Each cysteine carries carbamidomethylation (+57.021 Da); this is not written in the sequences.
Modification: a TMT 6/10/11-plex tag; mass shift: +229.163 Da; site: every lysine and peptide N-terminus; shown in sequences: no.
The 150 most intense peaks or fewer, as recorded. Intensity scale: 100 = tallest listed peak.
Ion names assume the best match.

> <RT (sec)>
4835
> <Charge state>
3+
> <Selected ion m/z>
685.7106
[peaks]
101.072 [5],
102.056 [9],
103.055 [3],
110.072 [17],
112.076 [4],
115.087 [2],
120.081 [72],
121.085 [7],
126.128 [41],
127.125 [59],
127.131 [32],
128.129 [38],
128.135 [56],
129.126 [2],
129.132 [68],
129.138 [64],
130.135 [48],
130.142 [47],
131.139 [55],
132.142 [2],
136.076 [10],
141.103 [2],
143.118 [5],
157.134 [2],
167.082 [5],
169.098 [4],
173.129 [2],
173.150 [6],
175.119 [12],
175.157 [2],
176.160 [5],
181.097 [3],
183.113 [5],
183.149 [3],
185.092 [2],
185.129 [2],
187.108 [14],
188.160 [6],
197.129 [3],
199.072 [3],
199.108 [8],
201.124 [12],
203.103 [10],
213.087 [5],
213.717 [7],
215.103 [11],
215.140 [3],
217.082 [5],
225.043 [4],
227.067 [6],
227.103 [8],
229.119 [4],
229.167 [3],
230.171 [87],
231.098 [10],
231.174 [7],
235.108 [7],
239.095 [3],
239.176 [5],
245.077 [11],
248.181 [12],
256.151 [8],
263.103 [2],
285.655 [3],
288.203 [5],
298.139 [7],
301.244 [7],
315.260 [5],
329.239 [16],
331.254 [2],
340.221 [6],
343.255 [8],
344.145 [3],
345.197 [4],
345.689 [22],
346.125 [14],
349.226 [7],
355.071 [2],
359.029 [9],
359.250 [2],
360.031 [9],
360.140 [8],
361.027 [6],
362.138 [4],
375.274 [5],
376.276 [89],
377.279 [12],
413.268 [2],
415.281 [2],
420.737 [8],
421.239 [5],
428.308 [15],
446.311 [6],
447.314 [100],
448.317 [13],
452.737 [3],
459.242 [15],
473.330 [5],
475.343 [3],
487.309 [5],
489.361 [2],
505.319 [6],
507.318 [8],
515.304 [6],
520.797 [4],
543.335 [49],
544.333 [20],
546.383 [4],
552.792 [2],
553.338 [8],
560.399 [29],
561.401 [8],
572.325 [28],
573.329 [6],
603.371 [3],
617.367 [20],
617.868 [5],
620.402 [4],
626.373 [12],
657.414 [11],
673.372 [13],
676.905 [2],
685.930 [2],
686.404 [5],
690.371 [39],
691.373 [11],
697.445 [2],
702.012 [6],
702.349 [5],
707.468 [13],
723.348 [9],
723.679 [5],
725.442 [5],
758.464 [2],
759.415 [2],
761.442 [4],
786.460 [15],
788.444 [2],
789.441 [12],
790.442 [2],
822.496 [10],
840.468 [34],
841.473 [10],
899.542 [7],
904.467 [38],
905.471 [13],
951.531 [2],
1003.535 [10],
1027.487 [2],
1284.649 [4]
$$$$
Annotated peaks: 102.056 immonium E | 120.081 immonium F | 121.085 immonium F M+1 | 126.128 tag reporter | 127.125 tag reporter | 127.131 tag reporter | 128.129 tag reporter | 128.135 tag reporter | 129.126 tag reporter | 129.132 tag reporter | 129.138 tag reporter | 130.135 tag reporter | 130.142 tag reporter | 131.139 tag reporter | 132.142 tag reporter M+1 | 157.134 internal LA-CO | 173.129 internal VT-CO | 183.113 internal VT-H2O | 185.129 internal LA | 187.108 internal VD-CO | 201.124 internal VT | 203.103 internal TE-CO | 213.087 internal TE-H2O | 215.103 internal VD | 217.082 internal ED-CO | 227.067 internal ED-H2O | 230.171 tag ion | 231.098 internal TE | 231.174 tag ion M+1 | 235.108 internal DF-CO | 245.077 internal ED | 263.103 internal DF | 301.244 a1 | 329.239 b1 | 346.125 internal TED | 359.250 y1-NH3 | 362.138 internal VDM[Oxidation] | 376.276 y1 | 377.279 y1 M+1 | 428.308 b2 | 447.314 y2 | 448.317 y2 M+1 | 543.335 b3 | 544.333 b3 M+1 | 560.399 y3 | 561.401 y3 M+1 | 626.373 b4-CH4SO | 690.371 b4 | 691.373 b4 M+1 | 707.468 y4 | 725.442 b5-CH4SO | 761.442 a5 | 789.441 b5 | 790.442 b5 M+1 | 822.496 y5 | 840.468 b6-CH4SO | 841.473 b6-CH4SO M+1 | 904.467 b6 | 905.471 b6 M+1 | 951.531 y6 | 1003.535 b7 | 1284.649 b10-CH4SO
Likeliest peptide: VVDM[Oxidation]VDVTEDFLAK
Match confidence: very high, 99%
Calculated mass: 2054.1011 Da; Error: +4.3 ppm; Intensity explained: 73%; Precursor neutral mass: 2054.110 Da; Order taken from the database: none

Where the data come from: The sample was obtained from Mus musculus. Proteins were proteolysed with trypsin. For these measurements the instrument was Q Exactive HF.